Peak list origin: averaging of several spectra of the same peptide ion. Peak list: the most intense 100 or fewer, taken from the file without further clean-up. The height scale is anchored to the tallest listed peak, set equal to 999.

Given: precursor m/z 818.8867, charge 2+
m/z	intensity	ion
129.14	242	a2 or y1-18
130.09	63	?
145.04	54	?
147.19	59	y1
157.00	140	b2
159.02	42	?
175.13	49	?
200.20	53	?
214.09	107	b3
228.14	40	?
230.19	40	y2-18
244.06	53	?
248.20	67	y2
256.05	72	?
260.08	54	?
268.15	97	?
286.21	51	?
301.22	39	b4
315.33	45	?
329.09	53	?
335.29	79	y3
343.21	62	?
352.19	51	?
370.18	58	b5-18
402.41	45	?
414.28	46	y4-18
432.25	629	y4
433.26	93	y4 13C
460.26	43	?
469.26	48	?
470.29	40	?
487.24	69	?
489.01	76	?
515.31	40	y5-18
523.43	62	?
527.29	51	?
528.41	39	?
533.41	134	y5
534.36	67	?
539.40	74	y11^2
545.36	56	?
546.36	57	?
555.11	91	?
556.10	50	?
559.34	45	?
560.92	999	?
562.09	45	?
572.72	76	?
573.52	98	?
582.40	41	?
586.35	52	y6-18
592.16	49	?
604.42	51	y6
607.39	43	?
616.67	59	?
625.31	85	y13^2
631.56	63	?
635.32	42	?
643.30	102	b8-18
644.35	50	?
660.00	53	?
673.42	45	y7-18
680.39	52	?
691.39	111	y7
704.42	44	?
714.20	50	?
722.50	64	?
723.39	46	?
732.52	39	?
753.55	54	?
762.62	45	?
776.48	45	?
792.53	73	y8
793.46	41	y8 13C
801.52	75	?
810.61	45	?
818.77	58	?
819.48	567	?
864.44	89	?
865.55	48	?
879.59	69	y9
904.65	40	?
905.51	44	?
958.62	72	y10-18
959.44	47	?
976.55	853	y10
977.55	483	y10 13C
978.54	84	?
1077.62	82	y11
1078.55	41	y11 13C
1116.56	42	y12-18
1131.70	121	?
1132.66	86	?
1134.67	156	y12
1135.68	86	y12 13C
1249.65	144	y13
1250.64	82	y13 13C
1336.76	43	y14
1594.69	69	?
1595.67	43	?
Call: GVGSSN[Deamidated]GTPSTSATPSTK - high, 99%
PTMs: deamidation on N6
Formula: C65H109N19O30
Bond coverage: 16 of 17
Order taken from the database: G1-V2

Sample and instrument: The specimen is from Zea mays. These are HCD spectra. Fragment masses are of low resolution, good to about 0.5 m/z.